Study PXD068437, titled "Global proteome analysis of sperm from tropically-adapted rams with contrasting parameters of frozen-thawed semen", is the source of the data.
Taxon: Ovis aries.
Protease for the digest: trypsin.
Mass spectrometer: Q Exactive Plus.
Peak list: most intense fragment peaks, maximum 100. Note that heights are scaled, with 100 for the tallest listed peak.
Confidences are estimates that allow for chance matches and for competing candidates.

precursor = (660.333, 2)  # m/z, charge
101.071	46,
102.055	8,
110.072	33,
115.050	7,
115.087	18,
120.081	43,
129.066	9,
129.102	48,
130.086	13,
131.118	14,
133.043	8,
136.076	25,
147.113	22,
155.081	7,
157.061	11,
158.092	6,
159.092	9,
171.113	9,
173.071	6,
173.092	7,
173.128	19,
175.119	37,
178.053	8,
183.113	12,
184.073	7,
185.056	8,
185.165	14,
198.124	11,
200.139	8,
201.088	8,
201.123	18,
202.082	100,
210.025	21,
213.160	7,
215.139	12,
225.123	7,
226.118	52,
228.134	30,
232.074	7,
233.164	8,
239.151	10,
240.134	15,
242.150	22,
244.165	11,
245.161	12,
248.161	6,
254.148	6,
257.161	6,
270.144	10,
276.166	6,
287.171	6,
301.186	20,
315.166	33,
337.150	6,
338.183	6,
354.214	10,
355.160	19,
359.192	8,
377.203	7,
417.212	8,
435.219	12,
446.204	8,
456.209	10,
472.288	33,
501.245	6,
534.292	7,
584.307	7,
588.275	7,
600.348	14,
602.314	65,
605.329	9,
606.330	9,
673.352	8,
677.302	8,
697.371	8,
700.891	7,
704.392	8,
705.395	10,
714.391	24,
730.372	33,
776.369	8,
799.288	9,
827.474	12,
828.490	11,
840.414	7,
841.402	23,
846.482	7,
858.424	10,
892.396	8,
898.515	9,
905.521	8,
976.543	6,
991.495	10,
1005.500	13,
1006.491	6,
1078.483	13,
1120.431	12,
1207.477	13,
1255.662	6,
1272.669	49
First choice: SNLFQGAPQETK
Estimated probability: 99%
Other contenders: none found
Formula: C57H90N16O20; Intensity explained: 40%; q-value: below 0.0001; Precursor neutral mass: 1318.651 Da
Peak identities: y1 147.11, y2 248.16, y3 377.20, y5 602.31, y6 673.35, y7 730.37, y8 858.42, y9 1005.50, b2 202.08, b3 315.17, y1-H2O 129.10, y1-NH3 130.09, y3-H2O 359.19, y5-H2O 584.31, y8-H2O 840.41, y8-NH3 841.40, b2-H2O 184.07, b2-NH3 185.06, a3 287.17, int. GAP 226.12, int. PQE-H2O 337.15, int. PQE 355.16, int. PQET 456.21, imm Q 101.07, imm E 102.06, imm F 120.08